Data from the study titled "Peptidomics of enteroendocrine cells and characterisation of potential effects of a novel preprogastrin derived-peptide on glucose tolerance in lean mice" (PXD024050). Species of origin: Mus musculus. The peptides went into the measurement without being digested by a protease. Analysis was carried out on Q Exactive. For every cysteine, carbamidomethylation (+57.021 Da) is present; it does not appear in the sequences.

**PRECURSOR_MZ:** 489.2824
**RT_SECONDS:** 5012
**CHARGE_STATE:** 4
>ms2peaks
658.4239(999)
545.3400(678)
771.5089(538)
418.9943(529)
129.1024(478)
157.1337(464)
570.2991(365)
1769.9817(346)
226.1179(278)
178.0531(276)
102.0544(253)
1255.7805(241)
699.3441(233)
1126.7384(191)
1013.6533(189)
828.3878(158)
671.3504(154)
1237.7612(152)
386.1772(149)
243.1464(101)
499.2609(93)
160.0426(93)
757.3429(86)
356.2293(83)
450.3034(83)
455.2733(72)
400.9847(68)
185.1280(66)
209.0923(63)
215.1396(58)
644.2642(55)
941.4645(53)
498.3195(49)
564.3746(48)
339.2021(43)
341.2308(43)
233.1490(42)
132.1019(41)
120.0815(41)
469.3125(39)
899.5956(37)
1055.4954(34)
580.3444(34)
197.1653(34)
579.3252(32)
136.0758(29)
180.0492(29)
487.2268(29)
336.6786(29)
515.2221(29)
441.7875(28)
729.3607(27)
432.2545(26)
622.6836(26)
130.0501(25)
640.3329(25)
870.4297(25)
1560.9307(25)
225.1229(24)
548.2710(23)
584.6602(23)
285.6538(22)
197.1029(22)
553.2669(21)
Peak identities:
* 132.1019 = y1 +I
* 233.1490 = y2 +T
* 545.3400 = y5 +GRV
* 658.4239 = y6 +L
* 771.5089 = y7 +L
* 899.5956 = y8 +K
* 450.3034 = y8++
* 1013.6533 = y9 +N
* 1126.7384 = y10 +L
* 1255.7805 = y11 +E
* 1769.9817 = y15
* 185.1280 = b2 +AI
* 341.2308 = b3 +R
* 455.2733 = b4 +N
* 570.2991 = b5 +D
* 285.6538 = b5++
* 699.3441 = b6 +E
* 828.3878 = b7 +E
* 941.4645 = b8 +L
* 1055.4954 = b9 +N
* 215.1396 = y2-H2O
* 441.7875 = y8-NH3++
* 498.3195 = y9-H2O++
* 1237.7612 = y11-H2O
* 553.2669 = b5-NH3
* 640.3329 = b11-NH3++
* 157.1337 = a2
* 671.3504 = a6
* 243.1464 = internal NK
* 356.2293 = internal LNK
* 386.1772 = internal RND
* 469.3125 = internal LNKL
* 499.2609 = internal IRND
* 515.2221 = internal RNDE
* 102.0544 = imm. E
Peptide call: AIRNDEELNKLLGRVTI, 99%
Modified residues: none; Molecular formula: C84H148N26O27; Calculated mass: 1953.1007 Da; Backbone bonds with an ion: 13 of 16